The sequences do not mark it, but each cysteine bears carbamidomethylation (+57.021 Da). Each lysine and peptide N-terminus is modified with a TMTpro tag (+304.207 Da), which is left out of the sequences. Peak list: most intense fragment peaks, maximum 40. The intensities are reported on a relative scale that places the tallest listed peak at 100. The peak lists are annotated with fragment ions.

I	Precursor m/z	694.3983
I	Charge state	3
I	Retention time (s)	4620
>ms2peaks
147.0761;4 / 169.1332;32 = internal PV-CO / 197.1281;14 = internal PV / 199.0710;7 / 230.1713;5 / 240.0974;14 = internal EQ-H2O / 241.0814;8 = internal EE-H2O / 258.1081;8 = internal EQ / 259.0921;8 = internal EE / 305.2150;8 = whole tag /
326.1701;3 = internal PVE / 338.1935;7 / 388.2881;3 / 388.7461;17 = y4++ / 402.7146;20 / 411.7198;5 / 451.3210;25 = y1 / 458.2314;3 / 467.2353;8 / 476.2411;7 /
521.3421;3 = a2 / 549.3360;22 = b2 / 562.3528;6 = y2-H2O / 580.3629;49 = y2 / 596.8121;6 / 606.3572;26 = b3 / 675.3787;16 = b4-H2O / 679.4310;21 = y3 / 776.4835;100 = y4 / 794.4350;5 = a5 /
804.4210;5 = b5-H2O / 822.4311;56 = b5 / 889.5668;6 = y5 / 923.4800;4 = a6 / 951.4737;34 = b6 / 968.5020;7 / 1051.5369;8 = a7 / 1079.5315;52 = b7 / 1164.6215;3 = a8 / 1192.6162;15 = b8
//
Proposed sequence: PFGSEEQLLPVEK (high)
Elemental formula: C83[13C]14H155N17[15N]4O28
Calculated mass: 2080.1702 Da
Matched intensity: 87%
Cleavages seen: 10 of 12
Protein match: U5 small nuclear ribonucleoprotein 200 kDa helicase (SNRNP200, O75643)
Position in protein: 454-466
Organism: Homo sapiens
Observed mass: 2080.173 Da
Residues the ladder does not order: P1-F2, S4-E5

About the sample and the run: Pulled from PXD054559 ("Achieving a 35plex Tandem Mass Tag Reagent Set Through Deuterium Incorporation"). The specimen is from Homo sapiens. Sample details: material: cells. The peptides come from proteins digested with trypsin. Acquired with HCD fragmentation.